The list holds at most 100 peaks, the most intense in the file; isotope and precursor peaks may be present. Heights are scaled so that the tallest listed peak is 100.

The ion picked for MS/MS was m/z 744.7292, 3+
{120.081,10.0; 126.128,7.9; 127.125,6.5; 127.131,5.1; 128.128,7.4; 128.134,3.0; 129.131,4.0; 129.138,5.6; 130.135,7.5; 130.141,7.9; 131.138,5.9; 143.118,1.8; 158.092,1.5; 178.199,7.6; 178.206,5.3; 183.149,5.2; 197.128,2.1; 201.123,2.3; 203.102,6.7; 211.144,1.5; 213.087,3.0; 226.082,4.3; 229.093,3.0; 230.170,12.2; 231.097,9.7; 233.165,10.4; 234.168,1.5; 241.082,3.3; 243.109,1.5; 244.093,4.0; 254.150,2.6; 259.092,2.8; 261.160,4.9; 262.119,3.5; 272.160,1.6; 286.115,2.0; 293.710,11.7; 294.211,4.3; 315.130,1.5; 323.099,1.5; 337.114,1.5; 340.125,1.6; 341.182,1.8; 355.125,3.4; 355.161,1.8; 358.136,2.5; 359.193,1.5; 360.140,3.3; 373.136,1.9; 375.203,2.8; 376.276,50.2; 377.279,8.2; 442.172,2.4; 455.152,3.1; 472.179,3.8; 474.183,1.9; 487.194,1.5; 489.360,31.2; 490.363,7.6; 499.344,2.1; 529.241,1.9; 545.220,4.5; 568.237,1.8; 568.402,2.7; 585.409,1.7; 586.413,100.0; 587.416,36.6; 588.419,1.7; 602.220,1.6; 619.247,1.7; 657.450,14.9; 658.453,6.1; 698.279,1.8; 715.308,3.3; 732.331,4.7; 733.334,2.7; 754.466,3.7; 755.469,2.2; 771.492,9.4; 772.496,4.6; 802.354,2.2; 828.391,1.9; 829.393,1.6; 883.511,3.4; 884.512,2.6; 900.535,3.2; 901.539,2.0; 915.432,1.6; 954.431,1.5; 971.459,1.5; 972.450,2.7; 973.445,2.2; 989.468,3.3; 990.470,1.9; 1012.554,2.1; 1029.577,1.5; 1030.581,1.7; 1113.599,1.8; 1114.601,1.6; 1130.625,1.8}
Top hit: IFNNGADLSGITEENAPLK(+229.16), probability 99%
Mods: a TMT 6/10/11-plex tag on K19
Theoretical neutral mass: 2231.1637 Da
Intensity explained: 90%
Backbone bonds with an ion: 12 of 18
Order taken from the database: I1-F2, N4-D7, L8-G10
Peak identities:
120.08,imm(F)
126.13,tag reporter
127.13,tag reporter
127.13,tag reporter
128.13,tag reporter
128.13,tag reporter
129.13,tag reporter
129.14,tag reporter
130.14,tag reporter
130.14,tag reporter
131.14,tag reporter
183.15,internal PL-CO
201.12,internal LS
203.10,internal TE-CO
211.14,internal PL
213.09,internal TE-H2O
226.08,internal EN-H2O
229.09,internal NN
230.17,whole tag
231.10,internal TE
233.17,a2
234.17,a2 isotope
241.08,internal EE-H2O
243.11,internal NGA
244.09,internal EN
254.15,internal GIT-H2O
259.09,internal EE
261.16,b2
262.12,internal FN
272.16,internal GIT
286.12,internal NNG
293.71,y3++
294.21,y3++ isotope
315.13,internal ENA
355.13,internal EEN-H2O
358.14,internal NGAD
359.19,internal SGIT
360.14,internal TEE
373.14,internal EEN
375.20,b3
376.28,y1
377.28,y1 isotope
474.18,internal TEEN
489.36,y2
490.36,y2 isotope
529.24,b5-NH3
568.40,y3-H2O
586.41,y3
587.42,y3 isotope
588.42,y3 2nd isotope
657.45,y4
658.45,y4 isotope
715.31,b7-NH3
732.33,b7
733.33,b7 isotope
754.47,y5-NH3
755.47,y5-NH3 isotope
771.49,y5
772.50,y5 isotope
828.39,b8-NH3
829.39,b8-NH3 isotope
883.51,y6-NH3
884.51,y6-NH3 isotope
900.54,y6
901.54,y6 isotope
971.46,b10-H2O
972.45,b10-NH3
973.45,b10-NH3 isotope
989.47,b10
990.47,b10 isotope
1012.55,y7-NH3
1029.58,y7
1030.58,y7 isotope
1113.60,y8-NH3
1114.60,y8-NH3 isotope
1130.63,y8

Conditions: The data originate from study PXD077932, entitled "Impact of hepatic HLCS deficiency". The sample analysed here came from Mus musculus. Experimental condition: run type: fraction series; material: liver; genotype: Hlcs floxed; time: 24 h fasted; tmt mix: eGFP-injected control and iCre-injected Hlcs liver knockout; fraction: 16. Enzyme: trypsin. Instrument used: Orbitrap Fusion Lumos. Fragmentation used: HCD.